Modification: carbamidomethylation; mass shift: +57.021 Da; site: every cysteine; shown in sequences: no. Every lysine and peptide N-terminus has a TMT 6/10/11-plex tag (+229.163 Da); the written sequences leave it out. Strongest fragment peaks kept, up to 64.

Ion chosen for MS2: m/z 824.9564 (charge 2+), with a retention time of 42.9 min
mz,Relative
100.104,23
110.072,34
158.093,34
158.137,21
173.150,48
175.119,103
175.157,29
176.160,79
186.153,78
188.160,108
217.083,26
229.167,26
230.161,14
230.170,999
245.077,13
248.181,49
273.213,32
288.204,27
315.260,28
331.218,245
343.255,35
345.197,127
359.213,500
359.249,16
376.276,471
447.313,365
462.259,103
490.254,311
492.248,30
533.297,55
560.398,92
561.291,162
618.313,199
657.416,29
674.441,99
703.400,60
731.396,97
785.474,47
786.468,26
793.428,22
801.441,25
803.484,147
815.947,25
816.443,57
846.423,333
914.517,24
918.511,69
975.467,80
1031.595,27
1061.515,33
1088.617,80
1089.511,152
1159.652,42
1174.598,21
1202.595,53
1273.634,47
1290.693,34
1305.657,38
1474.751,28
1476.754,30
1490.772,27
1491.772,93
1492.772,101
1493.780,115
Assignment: EMAGLDENIAK, probability 99%
Molecular formula: C65[13C]8H123N15[15N]2O23S; Explained intensity: 78%; Neutral mass: 1647.898 Da; Order taken from the database: none
Assignments: 230.17 [whole tag], 359.21 [b1], 376.28 [y1], 447.31 [y2], 846.42 [b6], 490.25 [b2], 331.22 [a1], 618.31 [b4], 561.29 [b3], 1089.51 [b8], 803.48 [y5], 462.26 [a2], 674.44 [y4], 731.40 [b5], 560.40 [y3], 975.47 [b7], 1088.62 [y8], 918.51 [y6], 703.40 [a5], 816.44 [precursor-NH3 2+], 533.30 [a3], 1202.60 [b9], 785.47 [y5-H2O], 1273.63 [b10], 1159.65 [y9], 1290.69 [y10], 1061.52 [a8], 657.42 [y4-NH3], 1031.60 [y7], 217.08 [DE-CO internal], 815.95 [precursor-H2O 2+], 1174.60 [a9], 359.25 [y1-NH3], 245.08 [DE internal]

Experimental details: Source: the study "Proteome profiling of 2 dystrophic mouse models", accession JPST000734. Derived from Mus musculus. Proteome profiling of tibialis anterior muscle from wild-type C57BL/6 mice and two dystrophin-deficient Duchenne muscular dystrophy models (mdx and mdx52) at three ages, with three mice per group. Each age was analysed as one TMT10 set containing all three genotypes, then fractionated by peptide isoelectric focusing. Proteolysis: trypsin. Mass spectrometer Q Exactive, fragmentation HCD.